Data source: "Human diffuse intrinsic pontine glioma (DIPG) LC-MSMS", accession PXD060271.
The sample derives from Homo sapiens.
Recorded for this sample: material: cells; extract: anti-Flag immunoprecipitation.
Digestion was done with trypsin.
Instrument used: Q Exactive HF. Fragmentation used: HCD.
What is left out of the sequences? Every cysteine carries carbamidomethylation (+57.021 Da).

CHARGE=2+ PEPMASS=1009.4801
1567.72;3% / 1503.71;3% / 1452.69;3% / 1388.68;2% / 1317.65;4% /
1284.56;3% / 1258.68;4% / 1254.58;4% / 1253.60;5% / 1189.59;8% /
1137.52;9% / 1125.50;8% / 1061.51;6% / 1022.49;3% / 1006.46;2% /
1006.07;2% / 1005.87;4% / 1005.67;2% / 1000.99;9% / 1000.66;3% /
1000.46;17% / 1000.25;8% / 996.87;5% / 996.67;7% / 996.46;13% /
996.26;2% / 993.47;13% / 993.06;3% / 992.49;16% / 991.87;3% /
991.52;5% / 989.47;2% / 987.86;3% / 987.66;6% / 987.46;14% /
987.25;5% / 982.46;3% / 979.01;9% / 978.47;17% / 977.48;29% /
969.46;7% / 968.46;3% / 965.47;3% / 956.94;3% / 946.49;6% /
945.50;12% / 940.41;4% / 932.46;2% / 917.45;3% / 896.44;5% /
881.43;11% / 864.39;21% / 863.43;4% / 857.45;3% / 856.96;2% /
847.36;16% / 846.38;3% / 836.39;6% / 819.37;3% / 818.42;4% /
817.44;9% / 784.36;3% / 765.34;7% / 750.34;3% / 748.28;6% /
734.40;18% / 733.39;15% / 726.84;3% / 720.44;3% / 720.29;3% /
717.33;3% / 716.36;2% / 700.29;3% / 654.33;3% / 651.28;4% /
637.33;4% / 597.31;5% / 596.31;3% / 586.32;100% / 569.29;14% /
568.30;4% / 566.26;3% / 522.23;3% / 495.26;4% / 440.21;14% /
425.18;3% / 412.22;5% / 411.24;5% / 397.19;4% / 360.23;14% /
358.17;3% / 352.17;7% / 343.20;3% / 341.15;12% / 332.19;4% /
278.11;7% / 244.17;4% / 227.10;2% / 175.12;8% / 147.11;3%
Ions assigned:
y1 +R: 175.12
y3 +HV: 411.24
y6 +PPE: 734.40
y7 +M[+15.9949]: 881.43
y8 +D: 996.46
y9 +E: 1125.50
y10 +K: 1253.60
y12 +AQ: 1452.69
y12^2: 726.84
y13 +D: 1567.72
y13^2: 784.36
b3 +FGF: 352.17
b5 +VD: 566.26
b9: 1022.49
b10 +D: 1137.52
b11 +M[+15.9949]: 1284.56
y7-64: 817.44
y8-64: 932.46
y10-64: 1189.59
y11-64: 1317.65
y13-64: 1503.71
precursor-64^2: 977.48
precursor-18^2: 1000.46
Interpretation: FGFVDAQKEDM[+15.9949]PPEHVR, 99%
Mods: oxidation on M11
Molecular formula: C89H132N24O28S
Theoretical neutral mass: 2016.9364 Da
Error: +4.6 ppm
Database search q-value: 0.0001
Protein: Pre-mRNA-processing-splicing factor 8 (PRPF8, Q6P2Q9)
Residues: 51-67
Order taken from the database: F1-F3, A6-Q7, P12-E14, H15-V16